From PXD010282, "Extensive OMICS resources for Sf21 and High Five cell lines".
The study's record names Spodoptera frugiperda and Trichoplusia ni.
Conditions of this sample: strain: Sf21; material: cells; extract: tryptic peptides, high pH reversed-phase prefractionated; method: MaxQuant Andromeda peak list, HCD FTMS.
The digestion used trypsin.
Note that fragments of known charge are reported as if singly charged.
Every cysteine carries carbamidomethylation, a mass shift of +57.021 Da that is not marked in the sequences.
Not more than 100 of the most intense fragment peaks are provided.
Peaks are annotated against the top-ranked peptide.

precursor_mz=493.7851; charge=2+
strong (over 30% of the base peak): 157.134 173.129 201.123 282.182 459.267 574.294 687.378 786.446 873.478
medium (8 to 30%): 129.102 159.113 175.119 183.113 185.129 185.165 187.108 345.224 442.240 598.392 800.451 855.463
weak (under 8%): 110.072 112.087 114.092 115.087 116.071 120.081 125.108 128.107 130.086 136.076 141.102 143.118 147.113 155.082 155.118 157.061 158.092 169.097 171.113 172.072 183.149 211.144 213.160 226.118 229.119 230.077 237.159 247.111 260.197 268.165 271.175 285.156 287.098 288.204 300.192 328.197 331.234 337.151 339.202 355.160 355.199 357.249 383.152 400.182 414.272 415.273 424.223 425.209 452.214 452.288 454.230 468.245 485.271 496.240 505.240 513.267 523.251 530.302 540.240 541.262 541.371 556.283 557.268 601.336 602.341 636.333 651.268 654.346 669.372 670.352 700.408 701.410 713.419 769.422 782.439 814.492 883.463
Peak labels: 175.12 -> y1, 288.20 -> y2, 345.22 -> y3, 459.27 -> y4, 574.29 -> y5, 687.38 -> y6, 786.45 -> y7, 873.48 -> y8, 201.12 -> b2, 300.19 -> b3, 158.09 -> y1-17, 271.18 -> y2-17, 328.20 -> y3-17, 442.24 -> y4-17, 556.28 -> y5-18, 557.27 -> y5-17, 669.37 -> y6-18, 670.35 -> y6-17, 769.42 -> y7-17, 855.46 -> y8-18, 183.11 -> b2-18, 282.18 -> b3-18, 173.13 -> a2, 485.27 -> parent-17^2+, 143.12 -> int. GI-28, 159.11 -> int. SV-28, 169.10 -> int. SV-18, 171.11 -> int. GI, 172.07 -> int. NG, 185.17 -> int. VL-28, 187.11 -> int. SV, 213.16 -> int. VL, 229.12 -> int. LD, 230.08 -> int. DN, 285.16 -> int. NGI, 287.10 -> int. DNG, 400.18 -> int. LDNG, 112.09 -> imm. R-17
Shortlist:
1) LSVLDNGIR (confidence 0.99)
Modified residues: none
Intensity explained: 71%
Bond coverage: 8 of 8
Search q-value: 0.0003
Measured neutral mass: 985.556 Da
Order not shown by the fragments: none